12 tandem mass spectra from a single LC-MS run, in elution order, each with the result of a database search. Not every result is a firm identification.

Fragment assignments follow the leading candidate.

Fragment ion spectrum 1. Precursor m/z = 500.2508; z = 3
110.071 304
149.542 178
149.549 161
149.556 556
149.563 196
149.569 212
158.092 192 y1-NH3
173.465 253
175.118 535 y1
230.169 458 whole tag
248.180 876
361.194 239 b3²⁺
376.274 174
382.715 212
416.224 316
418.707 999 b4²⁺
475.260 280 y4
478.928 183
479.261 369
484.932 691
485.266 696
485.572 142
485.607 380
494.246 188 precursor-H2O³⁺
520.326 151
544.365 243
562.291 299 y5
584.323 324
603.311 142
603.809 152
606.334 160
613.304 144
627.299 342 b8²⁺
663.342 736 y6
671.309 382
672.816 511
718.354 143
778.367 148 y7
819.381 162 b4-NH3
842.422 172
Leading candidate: [TMT6plex]-YRD[Carbamidomethyl]DTSTQAR [leaning, 70%] / something else [doubtful, 30%]

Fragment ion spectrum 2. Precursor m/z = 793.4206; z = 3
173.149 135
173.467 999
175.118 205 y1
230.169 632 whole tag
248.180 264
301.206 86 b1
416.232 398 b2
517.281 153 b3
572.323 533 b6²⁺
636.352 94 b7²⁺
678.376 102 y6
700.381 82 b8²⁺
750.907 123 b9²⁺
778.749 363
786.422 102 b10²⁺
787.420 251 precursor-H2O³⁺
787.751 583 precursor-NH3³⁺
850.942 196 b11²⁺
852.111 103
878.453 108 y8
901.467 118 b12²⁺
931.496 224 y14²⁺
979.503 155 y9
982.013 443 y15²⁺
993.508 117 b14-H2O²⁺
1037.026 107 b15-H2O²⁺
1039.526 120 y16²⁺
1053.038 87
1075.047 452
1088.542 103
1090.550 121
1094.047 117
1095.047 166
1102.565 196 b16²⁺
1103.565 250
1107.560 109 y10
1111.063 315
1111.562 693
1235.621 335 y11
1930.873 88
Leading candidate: [TMT6plex]-ADTPK[TMT6plex]D[Carbamidomethyl]QQTAETTTSLR [leaning, 75%] / something else [doubtful, 25%]

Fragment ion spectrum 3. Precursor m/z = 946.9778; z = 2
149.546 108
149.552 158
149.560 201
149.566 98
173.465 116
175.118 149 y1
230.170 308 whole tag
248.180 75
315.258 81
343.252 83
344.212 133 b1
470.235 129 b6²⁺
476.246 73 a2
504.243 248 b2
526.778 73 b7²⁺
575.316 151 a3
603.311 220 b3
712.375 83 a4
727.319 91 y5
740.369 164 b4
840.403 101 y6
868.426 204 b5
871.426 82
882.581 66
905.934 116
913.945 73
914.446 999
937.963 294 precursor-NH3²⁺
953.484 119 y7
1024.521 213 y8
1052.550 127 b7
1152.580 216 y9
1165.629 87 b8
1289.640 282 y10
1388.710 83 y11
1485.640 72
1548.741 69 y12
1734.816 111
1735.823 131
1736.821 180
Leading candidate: [TMT6plex]-NC[Carbamidomethyl]VHQALLTQYC[Carbamidomethyl]R selected as M+1 [confident, 99%]

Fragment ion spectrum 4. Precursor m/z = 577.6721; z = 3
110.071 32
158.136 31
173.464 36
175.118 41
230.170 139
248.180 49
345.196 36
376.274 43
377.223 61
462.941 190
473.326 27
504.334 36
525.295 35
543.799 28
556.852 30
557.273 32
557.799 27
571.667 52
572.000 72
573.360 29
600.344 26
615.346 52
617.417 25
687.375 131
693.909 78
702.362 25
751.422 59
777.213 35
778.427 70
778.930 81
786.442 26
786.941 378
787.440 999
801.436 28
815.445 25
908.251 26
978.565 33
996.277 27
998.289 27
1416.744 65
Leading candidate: unknown

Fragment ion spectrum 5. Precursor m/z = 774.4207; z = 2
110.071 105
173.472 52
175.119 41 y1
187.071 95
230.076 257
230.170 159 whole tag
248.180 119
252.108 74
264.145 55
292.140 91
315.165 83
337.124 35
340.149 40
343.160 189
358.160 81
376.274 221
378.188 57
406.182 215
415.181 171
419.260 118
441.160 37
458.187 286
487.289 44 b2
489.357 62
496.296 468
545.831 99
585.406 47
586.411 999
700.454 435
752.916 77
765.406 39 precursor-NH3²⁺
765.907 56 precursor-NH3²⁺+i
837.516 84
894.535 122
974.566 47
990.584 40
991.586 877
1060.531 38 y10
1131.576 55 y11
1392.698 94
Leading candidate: [TMT6plex]-WAGNVTENASLR selected as M+1 [tentative, 45%] / something else [tentative, 55%]

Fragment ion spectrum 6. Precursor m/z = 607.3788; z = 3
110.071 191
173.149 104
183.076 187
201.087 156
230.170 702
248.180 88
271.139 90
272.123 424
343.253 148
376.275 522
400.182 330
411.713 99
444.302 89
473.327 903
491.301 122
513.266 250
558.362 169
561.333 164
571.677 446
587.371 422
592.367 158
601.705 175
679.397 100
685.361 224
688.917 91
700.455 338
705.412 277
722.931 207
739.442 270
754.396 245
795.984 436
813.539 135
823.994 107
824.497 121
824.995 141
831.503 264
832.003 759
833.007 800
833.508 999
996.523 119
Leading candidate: not identified

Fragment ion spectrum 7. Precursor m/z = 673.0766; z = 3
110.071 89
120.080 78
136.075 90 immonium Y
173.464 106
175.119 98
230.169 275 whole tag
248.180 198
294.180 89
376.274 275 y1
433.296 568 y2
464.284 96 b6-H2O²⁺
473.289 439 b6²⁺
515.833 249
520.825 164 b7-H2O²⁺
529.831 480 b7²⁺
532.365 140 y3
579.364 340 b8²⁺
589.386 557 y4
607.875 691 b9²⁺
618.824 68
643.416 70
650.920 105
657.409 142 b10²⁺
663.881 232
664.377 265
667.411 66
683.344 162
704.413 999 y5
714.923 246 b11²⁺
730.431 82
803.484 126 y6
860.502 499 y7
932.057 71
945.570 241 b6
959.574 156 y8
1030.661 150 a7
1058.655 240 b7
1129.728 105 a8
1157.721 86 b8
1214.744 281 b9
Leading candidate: [TMT6plex]-RPYVISIVGVN[Deamidated]GVGK[TMT6plex] [confident, 99%]

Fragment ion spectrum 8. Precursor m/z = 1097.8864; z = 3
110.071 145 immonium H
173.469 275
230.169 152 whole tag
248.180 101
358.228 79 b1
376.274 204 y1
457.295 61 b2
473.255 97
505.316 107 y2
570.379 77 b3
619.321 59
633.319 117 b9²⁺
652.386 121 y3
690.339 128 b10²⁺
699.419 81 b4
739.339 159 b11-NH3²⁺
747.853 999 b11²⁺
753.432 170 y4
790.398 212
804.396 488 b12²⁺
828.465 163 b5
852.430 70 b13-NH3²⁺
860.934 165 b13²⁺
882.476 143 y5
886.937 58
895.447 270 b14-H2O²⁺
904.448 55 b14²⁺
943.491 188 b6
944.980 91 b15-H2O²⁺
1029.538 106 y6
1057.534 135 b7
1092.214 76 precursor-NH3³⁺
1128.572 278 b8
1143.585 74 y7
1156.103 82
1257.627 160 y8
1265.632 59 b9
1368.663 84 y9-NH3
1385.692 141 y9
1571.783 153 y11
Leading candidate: [TMT6plex]-QVIEEN[Deamidated]NAHNDLISVQNNFETFEK[TMT6plex] [fairly confident, 95%]

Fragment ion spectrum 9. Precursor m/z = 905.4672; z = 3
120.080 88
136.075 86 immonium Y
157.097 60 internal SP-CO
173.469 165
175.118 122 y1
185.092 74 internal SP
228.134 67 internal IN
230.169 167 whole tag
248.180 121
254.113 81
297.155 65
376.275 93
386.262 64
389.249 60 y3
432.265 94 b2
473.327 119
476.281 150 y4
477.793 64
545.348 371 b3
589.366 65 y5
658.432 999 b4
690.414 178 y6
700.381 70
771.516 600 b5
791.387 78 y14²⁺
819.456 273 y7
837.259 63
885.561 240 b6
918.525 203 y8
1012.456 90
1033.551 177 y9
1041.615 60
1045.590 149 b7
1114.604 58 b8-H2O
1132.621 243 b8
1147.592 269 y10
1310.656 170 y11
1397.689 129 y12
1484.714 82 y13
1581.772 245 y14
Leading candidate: [TMT6plex]-TTLIINC[Carbamidomethyl]SPSSYNDVETLSTLR selected as M+1 [confident, 99%]

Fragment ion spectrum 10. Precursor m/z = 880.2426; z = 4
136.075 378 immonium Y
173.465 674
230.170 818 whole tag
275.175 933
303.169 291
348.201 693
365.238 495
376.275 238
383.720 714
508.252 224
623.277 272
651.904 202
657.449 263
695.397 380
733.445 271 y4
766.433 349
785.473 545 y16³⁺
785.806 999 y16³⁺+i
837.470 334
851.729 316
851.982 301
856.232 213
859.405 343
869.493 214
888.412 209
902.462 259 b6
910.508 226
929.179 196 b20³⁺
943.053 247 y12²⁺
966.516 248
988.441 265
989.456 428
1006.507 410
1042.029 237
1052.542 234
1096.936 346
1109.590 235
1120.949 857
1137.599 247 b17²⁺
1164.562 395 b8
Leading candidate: [TMT6plex]-ALTEEEFDTLVRPELM[Carbamidomethyl]IGPK[TMT6plex]PYK[TMT6plex]P [doubtful, 15%] / [TMT6plex]-ALTEEEFDTLVRPE[Carbamidomethyl]LMIGPK[TMT6plex]PYK[TMT6plex]P [doubtful, 15%] / something else [leaning, 70%]
The fragments leave the site open.

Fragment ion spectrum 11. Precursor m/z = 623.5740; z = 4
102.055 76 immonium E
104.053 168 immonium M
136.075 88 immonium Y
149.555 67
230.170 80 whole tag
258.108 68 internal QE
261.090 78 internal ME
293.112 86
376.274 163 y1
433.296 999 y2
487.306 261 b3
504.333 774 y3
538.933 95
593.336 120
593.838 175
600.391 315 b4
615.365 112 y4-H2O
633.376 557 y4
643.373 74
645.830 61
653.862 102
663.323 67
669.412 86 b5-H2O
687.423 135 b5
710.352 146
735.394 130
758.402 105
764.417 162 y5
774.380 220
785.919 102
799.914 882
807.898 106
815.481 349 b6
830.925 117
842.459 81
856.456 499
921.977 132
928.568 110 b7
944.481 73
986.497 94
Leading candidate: [TMT6plex]-TVGLSQLQEVYELMEAGK[TMT6plex] plus a calcium ion in place of two protons (+37.947 Da), site not determined [fairly confident, 90%]

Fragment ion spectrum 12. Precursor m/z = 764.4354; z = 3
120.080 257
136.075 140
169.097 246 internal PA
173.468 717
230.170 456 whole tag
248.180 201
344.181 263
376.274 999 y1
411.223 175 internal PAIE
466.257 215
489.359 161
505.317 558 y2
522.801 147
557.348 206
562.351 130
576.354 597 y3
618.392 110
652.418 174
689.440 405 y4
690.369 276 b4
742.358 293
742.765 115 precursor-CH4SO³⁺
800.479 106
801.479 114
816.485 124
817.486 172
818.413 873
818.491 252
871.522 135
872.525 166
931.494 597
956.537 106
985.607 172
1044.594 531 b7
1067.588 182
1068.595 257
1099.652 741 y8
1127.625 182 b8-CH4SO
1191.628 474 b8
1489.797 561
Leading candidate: [TMT6plex]-LSMEQILM[Oxidation]PAIELAEK[TMT6plex] selected as M+1 [fairly confident, 90%]

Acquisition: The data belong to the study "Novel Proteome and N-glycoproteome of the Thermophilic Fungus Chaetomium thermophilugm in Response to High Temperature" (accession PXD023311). Taxonomy: Thermochaetoides thermophila. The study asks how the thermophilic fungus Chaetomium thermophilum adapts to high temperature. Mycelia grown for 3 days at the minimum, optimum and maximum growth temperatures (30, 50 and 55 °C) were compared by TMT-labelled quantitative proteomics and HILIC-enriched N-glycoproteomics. Recorded for this sample: strain: CGMCC 3.17990; material: mycelium; medium: CCM medium; time: 3 days growth; temperature: 30, 50 and 55 °C mixed in one TMT set; fraction: 8. Protease: trypsin. Tandem mass spectra were obtained on Q Exactive Plus by means of HCD fragmentation.